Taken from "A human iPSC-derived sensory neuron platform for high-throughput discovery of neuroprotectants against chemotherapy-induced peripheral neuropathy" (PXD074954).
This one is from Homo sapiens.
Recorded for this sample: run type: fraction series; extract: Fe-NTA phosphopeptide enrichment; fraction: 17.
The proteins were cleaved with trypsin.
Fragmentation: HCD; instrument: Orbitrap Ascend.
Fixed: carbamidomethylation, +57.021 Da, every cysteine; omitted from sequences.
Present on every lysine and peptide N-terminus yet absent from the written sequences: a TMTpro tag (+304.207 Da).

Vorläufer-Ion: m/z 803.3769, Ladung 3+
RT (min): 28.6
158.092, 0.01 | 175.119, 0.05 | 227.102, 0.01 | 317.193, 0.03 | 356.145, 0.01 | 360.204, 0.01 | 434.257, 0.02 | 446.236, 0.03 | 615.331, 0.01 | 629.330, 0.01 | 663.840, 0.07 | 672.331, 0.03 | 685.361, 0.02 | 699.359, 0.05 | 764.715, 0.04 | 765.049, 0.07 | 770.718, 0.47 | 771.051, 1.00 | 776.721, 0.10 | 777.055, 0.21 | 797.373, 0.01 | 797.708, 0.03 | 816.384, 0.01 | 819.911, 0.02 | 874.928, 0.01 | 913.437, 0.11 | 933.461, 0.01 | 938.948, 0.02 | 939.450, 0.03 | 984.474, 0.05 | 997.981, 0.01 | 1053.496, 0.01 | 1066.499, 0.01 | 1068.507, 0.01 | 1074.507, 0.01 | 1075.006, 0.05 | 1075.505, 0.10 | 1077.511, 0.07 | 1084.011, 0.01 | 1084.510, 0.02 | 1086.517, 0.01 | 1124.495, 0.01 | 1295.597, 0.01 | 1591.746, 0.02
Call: EERPGAAGGGAS[+79.9663]APGSPEEAAR (prob. 0.99)
Modified residues: phosphorylation on S12
Molecular formula: C89[13C]7H156N29[15N]2O39P
Monoisotopic mass: 2407.1090 Da
Error: -0.0 ppm
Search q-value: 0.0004
Protein's organism: Homo sapiens
Observed mass: 2407.109 Da
Order taken from the database: E2-R3, P4-A11, G15-S16, P17-E18
Annotation: 175.119 (y1) | 317.193 (y3) | 446.236 (y4) | 672.331 (y6) | 816.384 (y8) | 913.437 (y9) | 984.474 (y10) | 434.257 (b1) | 360.204 (b3++) | 629.330 (b11++) | 158.092 (y1-NH3) | 1053.496 (y11-H3PO4) | 1295.597 (y15-H3PO4) | 1591.746 (y19-H3PO4) | 938.948 (y21-H3PO4++) | 663.840 (b12-H3PO4++) | 699.359 (b13-H3PO4++) | 819.911 (b16-H3PO4++) | 1068.507 (b21-H3PO4++) | 770.718 (parent-H3PO4+++) | 797.373 (parent-H2O+++) | 797.708 (parent-NH3+++) | 356.145 (internal PEE) | 771.051 (parent-H3PO4+++ M+1) | 939.450 (y21-H3PO4++ M+1)